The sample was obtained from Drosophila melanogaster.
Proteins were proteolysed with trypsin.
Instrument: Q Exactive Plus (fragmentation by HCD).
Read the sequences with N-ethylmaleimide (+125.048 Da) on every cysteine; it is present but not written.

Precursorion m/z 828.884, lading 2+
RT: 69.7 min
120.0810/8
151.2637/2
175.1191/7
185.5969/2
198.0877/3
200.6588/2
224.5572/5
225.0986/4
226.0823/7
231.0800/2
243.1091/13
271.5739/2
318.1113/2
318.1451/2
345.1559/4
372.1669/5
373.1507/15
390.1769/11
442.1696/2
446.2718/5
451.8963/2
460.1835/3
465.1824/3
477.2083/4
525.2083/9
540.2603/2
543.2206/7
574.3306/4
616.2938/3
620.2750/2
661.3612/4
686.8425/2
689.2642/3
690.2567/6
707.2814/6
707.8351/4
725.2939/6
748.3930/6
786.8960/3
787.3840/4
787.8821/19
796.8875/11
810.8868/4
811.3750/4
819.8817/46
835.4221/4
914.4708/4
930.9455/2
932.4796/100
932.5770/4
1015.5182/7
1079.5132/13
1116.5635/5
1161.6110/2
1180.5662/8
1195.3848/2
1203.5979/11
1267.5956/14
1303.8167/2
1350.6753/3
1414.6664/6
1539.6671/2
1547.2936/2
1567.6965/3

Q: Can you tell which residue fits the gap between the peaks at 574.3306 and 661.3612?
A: Gap of 87.0306 observed, consistent with residue mass 87.0320 for serine (S).

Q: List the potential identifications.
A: QNFSTM[Oxidation]PSSSQGTLR
Posterior probability: 99%

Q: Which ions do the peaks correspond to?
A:
932.4796	y9+
819.8817	parent-H2O++
373.1507	b3-NH3+
1267.5956	y12+
243.1091	b2+
1079.5132	y10+
390.1769	b3+
796.8875	parent-CH4SO++
1203.5979	y12-CH4SO+
120.0810	F immonium
1180.5662	y11+
175.1191	y1+
1015.5182	y10-CH4SO+
226.0823	b2-NH3+
707.2814	b6-H2O+
725.2939	b6+
748.3930	y7+
1414.6664	y13+
1116.5635	y11-CH4SO+
446.2718	y4+
372.1669	b3-H2O+
914.4708	y9-H2O+
661.3612	y6+
477.2083	b4+
225.0986	b2-H2O+
574.3306	y5+
707.8351	y13++
835.4221	y8+
460.1835	b4-NH3+
540.2603	y10++